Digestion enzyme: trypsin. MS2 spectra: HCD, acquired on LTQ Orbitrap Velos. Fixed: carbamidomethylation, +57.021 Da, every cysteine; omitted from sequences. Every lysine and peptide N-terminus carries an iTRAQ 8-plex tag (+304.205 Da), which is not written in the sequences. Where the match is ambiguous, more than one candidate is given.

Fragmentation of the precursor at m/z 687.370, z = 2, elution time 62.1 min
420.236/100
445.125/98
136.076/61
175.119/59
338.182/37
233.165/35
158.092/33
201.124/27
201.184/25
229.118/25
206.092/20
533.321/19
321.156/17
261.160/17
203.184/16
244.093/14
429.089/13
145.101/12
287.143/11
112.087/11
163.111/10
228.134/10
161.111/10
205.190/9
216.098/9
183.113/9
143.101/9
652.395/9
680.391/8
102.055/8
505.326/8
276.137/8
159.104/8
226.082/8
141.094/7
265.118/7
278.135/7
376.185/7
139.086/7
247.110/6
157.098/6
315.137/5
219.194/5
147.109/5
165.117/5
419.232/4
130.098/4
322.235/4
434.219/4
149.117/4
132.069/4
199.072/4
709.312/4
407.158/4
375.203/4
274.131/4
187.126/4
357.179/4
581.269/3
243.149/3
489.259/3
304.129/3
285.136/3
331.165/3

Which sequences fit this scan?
{"DLFINEYR": "confident"}

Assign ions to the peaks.
420.24 [b(1)], 136.08 [imm(Y)], 175.12 [y(1)], 338.18 [y(2)], 158.09 [y(1)-NH3], 533.32 [b(2)], 321.16 [y(2)-NH3], 112.09 [imm(R-NH3)], 652.40 [a(3)], 680.39 [b(3)], 102.06 [imm(E)], 505.33 [a(2)], 407.16 [int NEY], 375.20 [int FIN], 357.18 [int INE], 581.27 [y(4)]

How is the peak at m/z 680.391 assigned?
mz=680.391; ion=b(3); description=the first 3 residues (DLF), charge 1+